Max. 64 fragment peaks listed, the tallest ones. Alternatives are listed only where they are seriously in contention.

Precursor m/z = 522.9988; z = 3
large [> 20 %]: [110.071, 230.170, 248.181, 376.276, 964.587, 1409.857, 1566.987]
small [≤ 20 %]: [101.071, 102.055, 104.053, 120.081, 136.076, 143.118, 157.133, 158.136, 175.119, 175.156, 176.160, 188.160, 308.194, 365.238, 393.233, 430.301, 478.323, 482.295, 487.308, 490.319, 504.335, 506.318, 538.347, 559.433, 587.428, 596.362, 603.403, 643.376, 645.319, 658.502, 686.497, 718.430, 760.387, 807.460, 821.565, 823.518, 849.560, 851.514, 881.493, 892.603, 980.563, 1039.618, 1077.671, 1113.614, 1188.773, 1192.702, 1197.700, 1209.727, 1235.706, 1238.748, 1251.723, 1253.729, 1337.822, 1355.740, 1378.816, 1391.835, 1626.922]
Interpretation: (+229.16)-K(+229.16)VYDLNK(+229.16) - confident, 99%
Formula: C64[13C]12H126N13[15N]3O18; Monoisotopic mass: 1565.9750 Da; Precursor error: -0.3 ppm; Share of listed intensity explained: 46%; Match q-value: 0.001; Protein match: Ester hydrolase C11orf54 (C11orf54, Q9H0W9); Residues: 76-82; Order not shown by the fragments: none
Interpreted peaks:
  1566.987 precursor
  230.170 cleaved tag
  964.587 b4
  376.276 y1
  603.403 y3
  587.428 b1
  658.502 a2
  136.076 immonium Y
  559.433 a1
  490.319 y2
  686.497 b2
  881.493 y5
  1077.671 b5
  718.430 y4
  821.565 a3
  849.560 b3
  980.563 y6
  596.362 b6++

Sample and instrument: In terms of species, the sample is from Homo sapiens. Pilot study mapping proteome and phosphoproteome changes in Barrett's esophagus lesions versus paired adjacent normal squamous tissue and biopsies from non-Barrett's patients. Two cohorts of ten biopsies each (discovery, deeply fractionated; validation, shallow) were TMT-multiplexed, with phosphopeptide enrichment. Experimental condition: material: esophageal biopsy; multiplexed: Barrett's esophagus, paired adjacent normal and non-Barrett's control biopsies. The proteins had been digested by trypsin. The instrument used was Q Exactive HF-X. Fragment m/z values are singly charged equivalents where a charge could be assigned, and as recorded otherwise.